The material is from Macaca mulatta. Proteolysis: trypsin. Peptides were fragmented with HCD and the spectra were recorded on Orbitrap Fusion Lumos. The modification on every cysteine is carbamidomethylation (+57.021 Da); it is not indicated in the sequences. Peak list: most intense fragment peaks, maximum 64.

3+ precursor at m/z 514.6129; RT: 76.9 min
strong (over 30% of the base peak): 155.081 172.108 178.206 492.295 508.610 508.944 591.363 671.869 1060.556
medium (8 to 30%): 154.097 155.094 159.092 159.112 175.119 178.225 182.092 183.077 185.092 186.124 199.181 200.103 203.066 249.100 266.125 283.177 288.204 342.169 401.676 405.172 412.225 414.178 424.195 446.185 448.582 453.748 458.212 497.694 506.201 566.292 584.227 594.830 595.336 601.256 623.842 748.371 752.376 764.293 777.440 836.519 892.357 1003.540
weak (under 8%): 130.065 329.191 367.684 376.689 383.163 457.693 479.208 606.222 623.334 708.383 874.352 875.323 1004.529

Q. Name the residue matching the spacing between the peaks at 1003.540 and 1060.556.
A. The residue mass of glycine (G) is 57.021, which matches the gap of 57.016.

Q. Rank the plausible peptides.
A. QAPGKGPEWVGFIR (0.99)

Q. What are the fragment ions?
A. 155.081 (int(PG)); 159.092 (immonium W); 172.108 (a2); 175.119 (y1); 182.092 (b2-H2O); 183.077 (b2-NH3); 186.124 (int(GK)); 200.103 (b2); 283.177 (int(PGK)); 288.204 (y2); 453.748 (y7^2); 492.295 (y4); 508.610 (parent-H2O^3); 508.944 (parent-NH3^3); 566.292 (int(PGKGPE)); 591.363 (y5); 594.830 (y10^2); 595.336 (y10^2 isotope); 623.334 (y11^2); 671.869 (y12^2); 748.371 (b8-NH3); 777.440 (y6); 1003.540 (y8); 1060.556 (y9)